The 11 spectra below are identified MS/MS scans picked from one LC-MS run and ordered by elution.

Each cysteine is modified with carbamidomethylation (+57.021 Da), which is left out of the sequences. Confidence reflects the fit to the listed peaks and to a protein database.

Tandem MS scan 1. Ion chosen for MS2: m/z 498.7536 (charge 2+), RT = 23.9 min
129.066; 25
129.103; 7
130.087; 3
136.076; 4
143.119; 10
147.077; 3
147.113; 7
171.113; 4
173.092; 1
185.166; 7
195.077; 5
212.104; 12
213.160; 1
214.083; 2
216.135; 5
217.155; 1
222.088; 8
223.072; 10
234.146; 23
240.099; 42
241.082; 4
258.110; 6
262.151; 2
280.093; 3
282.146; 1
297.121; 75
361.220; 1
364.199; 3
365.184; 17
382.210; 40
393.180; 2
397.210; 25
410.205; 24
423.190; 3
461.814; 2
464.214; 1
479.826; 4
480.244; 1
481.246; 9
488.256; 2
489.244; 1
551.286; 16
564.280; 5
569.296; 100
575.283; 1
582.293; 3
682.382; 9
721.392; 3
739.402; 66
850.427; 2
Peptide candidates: {"EQGLATYSK": "99%"}
Molecular formula: C43H69N11O16
Protein match: Carboxypeptidase D (CPD, O75976)
Location: 685-693
Taxon: Homo sapiens
Measured neutral mass: 995.493 Da
Peak identities:
129.066; 25 (none)
129.103; 7 (y_1-H2O)
130.087; 3 (y_1-NH3)
136.076; 4 (immonium Y)
143.119; 10 (int. GL-CO)
147.077; 3 (none)
147.113; 7 (y_1)
171.113; 4 (int. GL)
173.092; 1 (int. AT)
185.166; 7 (none)
195.077; 5 (none)
212.104; 12 (none)
213.160; 1 (none)
214.083; 2 (none)
216.135; 5 (y_2-H2O)
217.155; 1 (none)
222.088; 8 (none)
223.072; 10 (none)
234.146; 23 (y_2)
240.099; 42 (b_2-H2O)
241.082; 4 (b_2-NH3)
258.110; 6 (b_2)
262.151; 2 (none)
280.093; 3 (none)
282.146; 1 (none)
297.121; 75 (b_3-H2O)
361.220; 1 (none)
364.199; 3 (none)
365.184; 17 (none)
382.210; 40 (none)
393.180; 2 (none)
397.210; 25 (y_3)
410.205; 24 (b_4-H2O)
423.190; 3 (int. ATYS)
461.814; 2 (none)
464.214; 1 (none)
479.826; 4 (none)
480.244; 1 (y_4-H2O)
481.246; 9 (b_5-H2O)
488.256; 2 (none)
489.244; 1 (none)
551.286; 16 (y_5-H2O)
564.280; 5 (none)
569.296; 100 (y_5)
575.283; 1 (none)
582.293; 3 (b_6-H2O)
682.382; 9 (y_6)
721.392; 3 (y_7-H2O)
739.402; 66 (y_7)
850.427; 2 (y_8-NH3)

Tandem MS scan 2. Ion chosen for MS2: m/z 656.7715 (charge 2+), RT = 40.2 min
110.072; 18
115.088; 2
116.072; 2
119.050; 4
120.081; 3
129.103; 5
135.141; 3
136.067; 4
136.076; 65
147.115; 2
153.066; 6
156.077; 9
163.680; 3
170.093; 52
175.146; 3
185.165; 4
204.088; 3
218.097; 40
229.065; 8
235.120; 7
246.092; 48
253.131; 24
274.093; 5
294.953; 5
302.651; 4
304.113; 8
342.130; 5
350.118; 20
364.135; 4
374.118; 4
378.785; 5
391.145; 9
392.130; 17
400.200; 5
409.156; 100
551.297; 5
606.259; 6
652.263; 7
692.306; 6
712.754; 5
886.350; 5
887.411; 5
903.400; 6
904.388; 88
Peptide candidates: {"NMYPN[Deamidated]EYFPH": "99%"}
Molecular formula: C61H77N13O18S
Protein match: Carboxypeptidase D (CPD, O75976)
Location: 722-731
Taxon: Homo sapiens
Measured neutral mass: 1311.528 Da
Peak identities:
110.072; 18 (immonium H)
115.088; 2 (none)
116.072; 2 (none)
119.050; 4 (none)
120.081; 3 (immonium F)
129.103; 5 (none)
135.141; 3 (none)
136.067; 4 (none)
136.076; 65 (immonium Y)
147.115; 2 (none)
153.066; 6 (none)
156.077; 9 (y_1)
163.680; 3 (none)
170.093; 52 (none)
175.146; 3 (none)
185.165; 4 (none)
204.088; 3 (none)
218.097; 40 (a_2)
229.065; 8 (b_2-NH3)
235.120; 7 (y_2-H2O)
246.092; 48 (b_2)
253.131; 24 (y_2)
274.093; 5 (none)
294.953; 5 (none)
302.651; 4 (none)
304.113; 8 (none)
342.130; 5 (int. PN[Deamidated]E)
350.118; 20 (none)
364.135; 4 (none)
374.118; 4 (none)
378.785; 5 (none)
391.145; 9 (b_3-H2O)
392.130; 17 (b_3-NH3)
400.200; 5 (y_3)
409.156; 100 (b_3)
551.297; 5 (none)
606.259; 6 (none)
652.263; 7 (int. PN[Deamidated]EYF)
692.306; 6 (y_5)
712.754; 5 (none)
886.350; 5 (none)
887.411; 5 (none)
903.400; 6 (none)
904.388; 88 (y_7)

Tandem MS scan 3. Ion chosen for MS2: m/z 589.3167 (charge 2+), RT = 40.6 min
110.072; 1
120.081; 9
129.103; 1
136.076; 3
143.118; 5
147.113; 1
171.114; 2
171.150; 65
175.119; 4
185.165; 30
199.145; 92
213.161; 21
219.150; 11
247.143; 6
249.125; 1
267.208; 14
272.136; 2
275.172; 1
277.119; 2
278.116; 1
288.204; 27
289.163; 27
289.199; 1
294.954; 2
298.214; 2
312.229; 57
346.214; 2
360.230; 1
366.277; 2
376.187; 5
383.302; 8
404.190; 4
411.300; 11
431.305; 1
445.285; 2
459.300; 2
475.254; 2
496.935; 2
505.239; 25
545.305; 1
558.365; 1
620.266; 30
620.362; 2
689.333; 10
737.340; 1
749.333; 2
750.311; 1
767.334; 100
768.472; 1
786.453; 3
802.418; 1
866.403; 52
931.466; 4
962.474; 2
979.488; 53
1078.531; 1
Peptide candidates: {"VVIVFDTDNR": "99%"}
Molecular formula: C52H84N14O17
Protein match: Carboxypeptidase D (CPD, O75976)
Location: 1283-1292
Taxon: Homo sapiens
Measured neutral mass: 1176.619 Da
Peak identities:
110.072; 1 (none)
120.081; 9 (immonium F)
129.103; 1 (none)
136.076; 3 (none)
143.118; 5 (none)
147.113; 1 (none)
171.114; 2 (none)
171.150; 65 (a_2)
175.119; 4 (y_1)
185.165; 30 (int. VI-CO)
199.145; 92 (b_2)
213.161; 21 (int. VI)
219.150; 11 (int. VF-CO)
247.143; 6 (int. VF)
249.125; 1 (none)
267.208; 14 (none)
272.136; 2 (y_2-NH3)
275.172; 1 (none)
277.119; 2 (none)
278.116; 1 (none)
288.204; 27 (none)
289.163; 27 (y_2)
289.199; 1 (none)
294.954; 2 (none)
298.214; 2 (none)
312.229; 57 (b_3)
346.214; 2 (none)
360.230; 1 (int. IVF)
366.277; 2 (none)
376.187; 5 (none)
383.302; 8 (a_4)
404.190; 4 (y_3)
411.300; 11 (b_4)
431.305; 1 (none)
445.285; 2 (none)
459.300; 2 (int. VIVF)
475.254; 2 (int. IVFD)
496.935; 2 (none)
505.239; 25 (y_4)
545.305; 1 (none)
558.365; 1 (b_5)
620.266; 30 (y_5)
620.362; 2 (none)
689.333; 10 (none)
737.340; 1 (none)
749.333; 2 (none)
750.311; 1 (y_6-NH3)
767.334; 100 (y_6)
768.472; 1 (none)
786.453; 3 (none)
802.418; 1 (none)
866.403; 52 (y_7)
931.466; 4 (none)
962.474; 2 (none)
979.488; 53 (y_8)
1078.531; 1 (none)

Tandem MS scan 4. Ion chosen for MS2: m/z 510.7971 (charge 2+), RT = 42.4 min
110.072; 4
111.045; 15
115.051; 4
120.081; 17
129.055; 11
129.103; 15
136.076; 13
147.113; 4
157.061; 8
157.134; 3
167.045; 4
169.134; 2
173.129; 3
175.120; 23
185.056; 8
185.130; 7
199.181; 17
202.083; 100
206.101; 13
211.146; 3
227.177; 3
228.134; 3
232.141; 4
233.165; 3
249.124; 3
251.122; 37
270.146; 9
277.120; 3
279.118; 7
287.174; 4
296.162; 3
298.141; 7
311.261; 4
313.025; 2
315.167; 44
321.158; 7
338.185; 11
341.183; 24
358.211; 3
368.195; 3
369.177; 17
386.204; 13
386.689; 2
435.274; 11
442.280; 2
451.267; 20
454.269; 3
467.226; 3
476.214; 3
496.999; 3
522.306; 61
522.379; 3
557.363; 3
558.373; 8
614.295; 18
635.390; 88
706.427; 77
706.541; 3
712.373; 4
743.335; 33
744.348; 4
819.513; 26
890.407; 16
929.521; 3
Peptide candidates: {"SNLALALYR": "99%"}
Molecular formula: C46H77N13O13
Protein match: Carboxypeptidase D (CPD, O75976)
Location: 924-932
Taxon: Homo sapiens
Measured neutral mass: 1019.580 Da
Peak identities:
110.072; 4 (none)
111.045; 15 (none)
115.051; 4 (none)
120.081; 17 (none)
129.055; 11 (none)
129.103; 15 (none)
136.076; 13 (immonium Y)
147.113; 4 (none)
157.061; 8 (none)
157.134; 3 (int. LA-CO)
167.045; 4 (none)
169.134; 2 (none)
173.129; 3 (none)
175.120; 23 (y_1)
185.056; 8 (b_2-NH3)
185.130; 7 (int. LA)
199.181; 17 (none)
202.083; 100 (b_2)
206.101; 13 (none)
211.146; 3 (none)
227.177; 3 (none)
228.134; 3 (int. NL)
232.141; 4 (none)
233.165; 3 (none)
249.124; 3 (none)
251.122; 37 (none)
270.146; 9 (none)
277.120; 3 (none)
279.118; 7 (none)
287.174; 4 (a_3)
296.162; 3 (none)
298.141; 7 (b_3-NH3)
311.261; 4 (none)
313.025; 2 (none)
315.167; 44 (b_3)
321.158; 7 (y_2-NH3)
338.185; 11 (y_2)
341.183; 24 (none)
358.211; 3 (a_4)
368.195; 3 (b_4-H2O)
369.177; 17 (b_4-NH3)
386.204; 13 (b_4)
386.689; 2 (none)
435.274; 11 (none)
442.280; 2 (none)
451.267; 20 (y_3)
454.269; 3 (none)
467.226; 3 (none)
476.214; 3 (none)
496.999; 3 (none)
522.306; 61 (y_4)
522.379; 3 (none)
557.363; 3 (none)
558.373; 8 (none)
614.295; 18 (none)
635.390; 88 (y_5)
706.427; 77 (y_6)
706.541; 3 (none)
712.373; 4 (none)
743.335; 33 (none)
744.348; 4 (none)
819.513; 26 (y_7)
890.407; 16 (none)
929.521; 3 (none)

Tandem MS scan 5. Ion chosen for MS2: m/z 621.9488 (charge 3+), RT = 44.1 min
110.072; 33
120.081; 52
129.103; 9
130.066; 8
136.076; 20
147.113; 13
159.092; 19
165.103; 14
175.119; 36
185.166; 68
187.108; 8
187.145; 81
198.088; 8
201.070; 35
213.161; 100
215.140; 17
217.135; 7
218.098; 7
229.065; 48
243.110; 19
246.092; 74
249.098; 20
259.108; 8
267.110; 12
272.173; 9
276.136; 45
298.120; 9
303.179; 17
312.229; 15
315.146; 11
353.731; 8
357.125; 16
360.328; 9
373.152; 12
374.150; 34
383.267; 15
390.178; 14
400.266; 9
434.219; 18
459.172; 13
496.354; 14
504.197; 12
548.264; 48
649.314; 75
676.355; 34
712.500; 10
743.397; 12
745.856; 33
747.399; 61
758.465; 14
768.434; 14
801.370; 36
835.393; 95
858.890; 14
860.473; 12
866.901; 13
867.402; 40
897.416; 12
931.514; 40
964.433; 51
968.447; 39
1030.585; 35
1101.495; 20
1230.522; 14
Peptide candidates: {"MNQFLEHEWTNMQR": "99%"}
Molecular formula: C80H118N24O24S2
Protein match: Disabled homolog 2-interacting protein (DAB2IP, Q5VWQ8)
Location: 577-590
Taxon: Homo sapiens
Measured neutral mass: 1862.825 Da
Peak identities:
110.072; 33 (immonium H)
120.081; 52 (immonium F)
129.103; 9 (none)
130.066; 8 (none)
136.076; 20 (none)
147.113; 13 (none)
159.092; 19 (immonium W)
165.103; 14 (none)
175.119; 36 (y_1)
185.166; 68 (none)
187.108; 8 (none)
187.145; 81 (none)
198.088; 8 (none)
201.070; 35 (none)
213.161; 100 (none)
215.140; 17 (none)
217.135; 7 (none)
218.098; 7 (a_2)
229.065; 48 (b_2-NH3)
243.110; 19 (int. NQ)
246.092; 74 (b_2)
249.098; 20 (int. EH-H2O)
259.108; 8 (none)
267.110; 12 (int. EH)
272.173; 9 (none)
276.136; 45 (int. QF)
298.120; 9 (none)
303.179; 17 (y_2)
312.229; 15 (none)
315.146; 11 (none)
353.731; 8 (none)
357.125; 16 (b_3-NH3)
360.328; 9 (none)
373.152; 12 (none)
374.150; 34 (b_3)
383.267; 15 (none)
390.178; 14 (int. NQF)
400.266; 9 (none)
434.219; 18 (y_3)
459.172; 13 (none)
496.354; 14 (none)
504.197; 12 (b_4-NH3)
548.264; 48 (y_4)
649.314; 75 (y_5)
676.355; 34 (none)
712.500; 10 (none)
743.397; 12 (none)
745.856; 33 (y_11^2)
747.399; 61 (none)
758.465; 14 (none)
768.434; 14 (none)
801.370; 36 (y_12-NH3^2)
835.393; 95 (y_6)
858.890; 14 (none)
860.473; 12 (none)
866.901; 13 (y_13^2)
867.402; 40 (none)
897.416; 12 (none)
931.514; 40 (none)
964.433; 51 (y_7)
968.447; 39 (none)
1030.585; 35 (none)
1101.495; 20 (y_8)
1230.522; 14 (y_9)

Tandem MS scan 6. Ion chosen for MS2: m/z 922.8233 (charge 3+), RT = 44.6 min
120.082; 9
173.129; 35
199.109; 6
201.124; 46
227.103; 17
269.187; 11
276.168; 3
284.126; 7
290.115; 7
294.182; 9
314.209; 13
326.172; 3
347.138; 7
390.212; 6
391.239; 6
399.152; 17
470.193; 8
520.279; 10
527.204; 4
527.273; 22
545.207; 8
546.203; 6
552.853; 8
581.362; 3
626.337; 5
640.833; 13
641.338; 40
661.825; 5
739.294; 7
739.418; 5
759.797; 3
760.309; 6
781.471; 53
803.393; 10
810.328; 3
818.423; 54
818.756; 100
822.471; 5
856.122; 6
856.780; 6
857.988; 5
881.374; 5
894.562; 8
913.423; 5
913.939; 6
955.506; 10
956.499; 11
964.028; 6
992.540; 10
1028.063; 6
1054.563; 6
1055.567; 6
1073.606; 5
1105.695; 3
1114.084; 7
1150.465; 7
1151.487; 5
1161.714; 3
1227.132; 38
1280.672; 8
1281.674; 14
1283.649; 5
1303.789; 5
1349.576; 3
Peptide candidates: {"SLIPEGDAGPDAAGPDAAGPLLPGRPQVK": "90%"}
Molecular formula: C121H196N34O40
Protein match: Carboxypeptidase D (CPD, O75976)
Location: 105-133
Taxon: Homo sapiens
Measured neutral mass: 2765.448 Da
Peak identities:
120.082; 9 (none)
173.129; 35 (a_2)
199.109; 6 (none)
201.124; 46 (b_2)
227.103; 17 (none)
269.187; 11 (none)
276.168; 3 (none)
284.126; 7 (int. PEG)
290.115; 7 (none)
294.182; 9 (none)
314.209; 13 (b_3)
326.172; 3 (none)
347.138; 7 (none)
390.212; 6 (none)
391.239; 6 (y_7^2)
399.152; 17 (int. PEGD)
470.193; 8 (int. PEGDA)
520.279; 10 (none)
527.204; 4 (none)
527.273; 22 (none)
545.207; 8 (none)
546.203; 6 (none)
552.853; 8 (y_10^2)
581.362; 3 (y_11^2)
626.337; 5 (none)
640.833; 13 (none)
641.338; 40 (none)
661.825; 5 (none)
739.294; 7 (none)
739.418; 5 (none)
759.797; 3 (none)
760.309; 6 (none)
781.471; 53 (y_7)
803.393; 10 (none)
810.328; 3 (none)
818.423; 54 (y_26^3)
818.756; 100 (y_26^3+i)
822.471; 5 (y_17^2)
856.122; 6 (y_27^3)
856.780; 6 (none)
857.988; 5 (y_18^2)
881.374; 5 (none)
894.562; 8 (y_8)
913.423; 5 (none)
913.939; 6 (none)
955.506; 10 (y_20-NH3^2)
956.499; 11 (none)
964.028; 6 (y_20^2)
992.540; 10 (y_21^2)
1028.063; 6 (y_22^2)
1054.563; 6 (none)
1055.567; 6 (none)
1073.606; 5 (none)
1105.695; 3 (none)
1114.084; 7 (y_24^2)
1150.465; 7 (none)
1151.487; 5 (none)
1161.714; 3 (y_11)
1227.132; 38 (y_26^2)
1280.672; 8 (none)
1281.674; 14 (none)
1283.649; 5 (none)
1303.789; 5 (y_13)
1349.576; 3 (none)

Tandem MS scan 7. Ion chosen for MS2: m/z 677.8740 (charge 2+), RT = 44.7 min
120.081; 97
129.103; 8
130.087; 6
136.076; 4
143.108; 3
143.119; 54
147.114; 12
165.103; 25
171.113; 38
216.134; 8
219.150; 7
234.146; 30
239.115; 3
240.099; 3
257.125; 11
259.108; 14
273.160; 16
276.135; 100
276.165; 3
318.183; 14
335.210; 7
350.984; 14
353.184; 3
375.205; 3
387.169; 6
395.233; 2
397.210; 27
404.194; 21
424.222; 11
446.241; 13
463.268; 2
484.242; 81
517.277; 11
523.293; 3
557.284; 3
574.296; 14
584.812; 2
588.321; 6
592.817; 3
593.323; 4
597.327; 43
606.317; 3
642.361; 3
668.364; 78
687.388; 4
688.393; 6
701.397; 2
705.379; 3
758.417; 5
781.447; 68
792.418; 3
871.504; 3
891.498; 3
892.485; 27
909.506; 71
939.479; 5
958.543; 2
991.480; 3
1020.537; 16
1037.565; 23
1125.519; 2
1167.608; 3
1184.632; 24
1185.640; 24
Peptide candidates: {"AVFQQIALSYSK": "99%"}
Molecular formula: C63H99N15O18
Protein match: Carboxypeptidase D (CPD, O75976)
Location: 698-709
Taxon: Homo sapiens
Measured neutral mass: 1353.733 Da
Peak identities:
120.081; 97 (immonium F)
129.103; 8 (y_1-H2O)
130.087; 6 (y_1-NH3)
136.076; 4 (immonium Y)
143.108; 3 (none)
143.119; 54 (a_2)
147.114; 12 (y_1)
165.103; 25 (none)
171.113; 38 (b_2)
216.134; 8 (y_2-H2O)
219.150; 7 (none)
234.146; 30 (y_2)
239.115; 3 (none)
240.099; 3 (none)
257.125; 11 (int. QQ)
259.108; 14 (none)
273.160; 16 (none)
276.135; 100 (int. FQ)
276.165; 3 (none)
318.183; 14 (b_3)
335.210; 7 (none)
350.984; 14 (none)
353.184; 3 (none)
375.205; 3 (int. VFQ)
387.169; 6 (none)
395.233; 2 (none)
397.210; 27 (y_3)
404.194; 21 (int. FQQ)
424.222; 11 (none)
446.241; 13 (b_4)
463.268; 2 (none)
484.242; 81 (y_4)
517.277; 11 (int. FQQI)
523.293; 3 (none)
557.284; 3 (none)
574.296; 14 (b_5)
584.812; 2 (none)
588.321; 6 (none)
592.817; 3 (y_10^2)
593.323; 4 (y_10^2+i)
597.327; 43 (y_5)
606.317; 3 (none)
642.361; 3 (y_11^2)
668.364; 78 (y_6)
687.388; 4 (b_6)
688.393; 6 (none)
701.397; 2 (none)
705.379; 3 (none)
758.417; 5 (b_7)
781.447; 68 (y_7)
792.418; 3 (none)
871.504; 3 (b_8)
891.498; 3 (y_8-H2O)
892.485; 27 (y_8-NH3)
909.506; 71 (y_8)
939.479; 5 (none)
958.543; 2 (b_9)
991.480; 3 (none)
1020.537; 16 (y_9-NH3)
1037.565; 23 (y_9)
1125.519; 2 (none)
1167.608; 3 (y_10-NH3)
1184.632; 24 (y_10)
1185.640; 24 (y_10+i)

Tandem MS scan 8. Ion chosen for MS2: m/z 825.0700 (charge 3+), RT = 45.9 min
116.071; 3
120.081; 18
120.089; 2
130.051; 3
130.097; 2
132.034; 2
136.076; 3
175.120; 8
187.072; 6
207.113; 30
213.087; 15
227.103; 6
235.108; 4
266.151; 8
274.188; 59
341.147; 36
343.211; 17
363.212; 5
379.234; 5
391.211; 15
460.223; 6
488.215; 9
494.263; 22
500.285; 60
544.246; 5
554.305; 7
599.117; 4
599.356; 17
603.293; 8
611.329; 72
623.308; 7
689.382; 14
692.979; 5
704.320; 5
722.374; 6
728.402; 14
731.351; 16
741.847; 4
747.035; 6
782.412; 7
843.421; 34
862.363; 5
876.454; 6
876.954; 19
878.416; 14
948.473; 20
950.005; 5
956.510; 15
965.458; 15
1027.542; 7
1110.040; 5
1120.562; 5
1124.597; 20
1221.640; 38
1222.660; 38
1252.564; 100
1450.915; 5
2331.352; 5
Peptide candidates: {"RSFPDQFSTGEPPALDEVPEVR": "99%"}
Molecular formula: C109H165N29O37
Protein match: Carboxypeptidase D (CPD, O75976)
Location: 218-239
Taxon: Homo sapiens
Measured neutral mass: 2472.188 Da
Peak identities:
116.071; 3 (none)
120.081; 18 (immonium F)
120.089; 2 (none)
130.051; 3 (none)
130.097; 2 (none)
132.034; 2 (none)
136.076; 3 (none)
175.120; 8 (y_1)
187.072; 6 (int. GE)
207.113; 30 (int. SF-CO)
213.087; 15 (int. PD)
227.103; 6 (int. EP)
235.108; 4 (int. SF)
266.151; 8 (int. PPA)
274.188; 59 (y_2)
341.147; 36 (int. PDQ)
343.211; 17 (none)
363.212; 5 (a_3)
379.234; 5 (int. PPAL)
391.211; 15 (b_3)
460.223; 6 (none)
488.215; 9 (int. FPDQ)
494.263; 22 (int. PPALD)
500.285; 60 (y_4)
544.246; 5 (none)
554.305; 7 (none)
599.117; 4 (none)
599.356; 17 (y_5)
603.293; 8 (b_5)
611.329; 72 (y_11^2)
623.308; 7 (int. PPALDE)
689.382; 14 (none)
692.979; 5 (none)
704.320; 5 (none)
722.374; 6 (none)
728.402; 14 (y_6)
731.351; 16 (b_6)
741.847; 4 (none)
747.035; 6 (none)
782.412; 7 (none)
843.421; 34 (y_7)
862.363; 5 (none)
876.454; 6 (none)
876.954; 19 (none)
878.416; 14 (b_7)
948.473; 20 (none)
950.005; 5 (none)
956.510; 15 (y_8)
965.458; 15 (b_8)
1027.542; 7 (y_9)
1110.040; 5 (none)
1120.562; 5 (none)
1124.597; 20 (y_10)
1221.640; 38 (y_11)
1222.660; 38 (none)
1252.564; 100 (b_11)
1450.915; 5 (none)
2331.352; 5 (none)

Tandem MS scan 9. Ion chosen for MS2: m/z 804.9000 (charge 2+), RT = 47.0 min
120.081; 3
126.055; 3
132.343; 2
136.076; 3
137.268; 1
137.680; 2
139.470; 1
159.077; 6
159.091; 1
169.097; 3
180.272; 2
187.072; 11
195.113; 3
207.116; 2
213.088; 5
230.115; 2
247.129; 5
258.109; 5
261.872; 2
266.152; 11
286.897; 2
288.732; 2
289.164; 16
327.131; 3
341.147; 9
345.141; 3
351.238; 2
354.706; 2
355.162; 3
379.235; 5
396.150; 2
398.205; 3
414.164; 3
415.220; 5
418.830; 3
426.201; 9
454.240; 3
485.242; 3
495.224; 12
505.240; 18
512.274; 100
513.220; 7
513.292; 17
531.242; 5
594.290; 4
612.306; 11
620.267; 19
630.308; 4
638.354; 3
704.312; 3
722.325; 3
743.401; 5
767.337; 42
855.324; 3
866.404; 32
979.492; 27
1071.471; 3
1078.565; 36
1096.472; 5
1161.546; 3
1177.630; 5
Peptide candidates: {"DAASSVVIVFDTDNR": "99%"}
Molecular formula: C68H109N19O26
Protein match: Carboxypeptidase D (CPD, O75976)
Location: 1278-1292
Taxon: Homo sapiens
Measured neutral mass: 1607.785 Da
Peak identities:
120.081; 3 (immonium F)
126.055; 3 (none)
132.343; 2 (none)
136.076; 3 (none)
137.268; 1 (none)
137.680; 2 (none)
139.470; 1 (none)
159.077; 6 (a_2)
159.091; 1 (none)
169.097; 3 (none)
180.272; 2 (none)
187.072; 11 (b_2)
195.113; 3 (none)
207.116; 2 (none)
213.088; 5 (none)
230.115; 2 (a_3)
247.129; 5 (none)
258.109; 5 (b_3)
261.872; 2 (none)
266.152; 11 (none)
286.897; 2 (none)
288.732; 2 (none)
289.164; 16 (y_2)
327.131; 3 (b_4-H2O)
341.147; 9 (none)
345.141; 3 (b_4)
351.238; 2 (none)
354.706; 2 (none)
355.162; 3 (none)
379.235; 5 (none)
396.150; 2 (none)
398.205; 3 (none)
414.164; 3 (b_5-H2O)
415.220; 5 (none)
418.830; 3 (none)
426.201; 9 (none)
454.240; 3 (none)
485.242; 3 (none)
495.224; 12 (none)
505.240; 18 (y_4)
512.274; 100 (none)
513.220; 7 (none)
513.292; 17 (none)
531.242; 5 (b_6)
594.290; 4 (none)
612.306; 11 (b_7-H2O)
620.267; 19 (y_5)
630.308; 4 (b_7)
638.354; 3 (none)
704.312; 3 (none)
722.325; 3 (none)
743.401; 5 (b_8)
767.337; 42 (y_6)
855.324; 3 (none)
866.404; 32 (y_7)
979.492; 27 (y_8)
1071.471; 3 (none)
1078.565; 36 (y_9)
1096.472; 5 (none)
1161.546; 3 (none)
1177.630; 5 (y_10)

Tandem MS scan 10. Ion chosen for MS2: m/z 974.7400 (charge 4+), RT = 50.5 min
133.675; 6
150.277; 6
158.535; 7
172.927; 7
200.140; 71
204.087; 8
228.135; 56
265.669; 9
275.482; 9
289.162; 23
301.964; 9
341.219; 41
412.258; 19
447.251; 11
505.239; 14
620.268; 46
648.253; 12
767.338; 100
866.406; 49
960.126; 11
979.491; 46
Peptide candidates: {"NIIAIADGYQQQHSQVFVHHDAASSVVIVFDTDNR isolated at M+1": "90%"}
Molecular formula: C171H260N50O55
Protein match: Carboxypeptidase D (CPD, O75976)
Location: 1258-1292
Taxon: Homo sapiens
Measured neutral mass: 3894.931 Da (M+1 peak)
Peak identities:
133.675; 6 (none)
150.277; 6 (none)
158.535; 7 (none)
172.927; 7 (none)
200.140; 71 (a_2)
204.087; 8 (none)
228.135; 56 (b_2)
265.669; 9 (none)
275.482; 9 (none)
289.162; 23 (y_2)
301.964; 9 (none)
341.219; 41 (b_3)
412.258; 19 (b_4)
447.251; 11 (none)
505.239; 14 (y_4)
620.268; 46 (y_5)
648.253; 12 (none)
767.338; 100 (y_6)
866.406; 49 (y_7)
960.126; 11 (none)
979.491; 46 (y_8)

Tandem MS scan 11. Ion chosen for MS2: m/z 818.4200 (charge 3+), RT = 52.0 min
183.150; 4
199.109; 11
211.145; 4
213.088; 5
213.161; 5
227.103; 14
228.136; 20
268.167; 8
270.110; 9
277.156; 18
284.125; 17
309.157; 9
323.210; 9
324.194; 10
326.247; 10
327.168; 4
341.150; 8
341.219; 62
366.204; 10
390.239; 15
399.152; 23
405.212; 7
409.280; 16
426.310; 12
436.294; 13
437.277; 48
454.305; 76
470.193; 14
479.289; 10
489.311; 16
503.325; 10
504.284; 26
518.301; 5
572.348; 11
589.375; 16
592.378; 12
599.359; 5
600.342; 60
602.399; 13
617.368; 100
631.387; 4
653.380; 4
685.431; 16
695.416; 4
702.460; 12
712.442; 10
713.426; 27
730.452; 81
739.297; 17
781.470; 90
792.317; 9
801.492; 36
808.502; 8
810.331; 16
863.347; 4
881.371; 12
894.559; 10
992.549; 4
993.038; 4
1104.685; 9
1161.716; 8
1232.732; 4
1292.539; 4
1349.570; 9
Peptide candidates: {"PEGDAGPDAAGPDAAGPLLPGRPQVK": "90%"}
Molecular formula: C106H169N31O36
Protein match: Carboxypeptidase D (CPD, O75976)
Location: 108-133
Taxon: Homo sapiens
Measured neutral mass: 2452.238 Da
Peak identities:
183.150; 4 (none)
199.109; 11 (a_2)
211.145; 4 (none)
213.088; 5 (none)
213.161; 5 (none)
227.103; 14 (b_2)
228.136; 20 (none)
268.167; 8 (int. GPL)
270.110; 9 (int. GPD)
277.156; 18 (none)
284.125; 17 (b_3)
309.157; 9 (none)
323.210; 9 (none)
324.194; 10 (none)
326.247; 10 (none)
327.168; 4 (none)
341.150; 8 (int. DAGP)
341.219; 62 (none)
366.204; 10 (none)
390.239; 15 (none)
399.152; 23 (b_4)
405.212; 7 (none)
409.280; 16 (none)
426.310; 12 (none)
436.294; 13 (none)
437.277; 48 (none)
454.305; 76 (none)
470.193; 14 (b_5)
479.289; 10 (none)
489.311; 16 (none)
503.325; 10 (none)
504.284; 26 (none)
518.301; 5 (none)
572.348; 11 (none)
589.375; 16 (none)
592.378; 12 (none)
599.359; 5 (none)
600.342; 60 (none)
602.399; 13 (none)
617.368; 100 (none)
631.387; 4 (none)
653.380; 4 (none)
685.431; 16 (none)
695.416; 4 (none)
702.460; 12 (none)
712.442; 10 (none)
713.426; 27 (none)
730.452; 81 (none)
739.297; 17 (b_8)
781.470; 90 (y_7)
792.317; 9 (b_9-H2O)
801.492; 36 (none)
808.502; 8 (none)
810.331; 16 (b_9)
863.347; 4 (b_10-H2O)
881.371; 12 (b_10)
894.559; 10 (y_8)
992.549; 4 (y_21^2)
993.038; 4 (none)
1104.685; 9 (y_10)
1161.716; 8 (y_11)
1232.732; 4 (y_12)
1292.539; 4 (b_15)
1349.570; 9 (b_16)

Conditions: Material from Homo sapiens was analysed. Fragment ions were generated by HCD.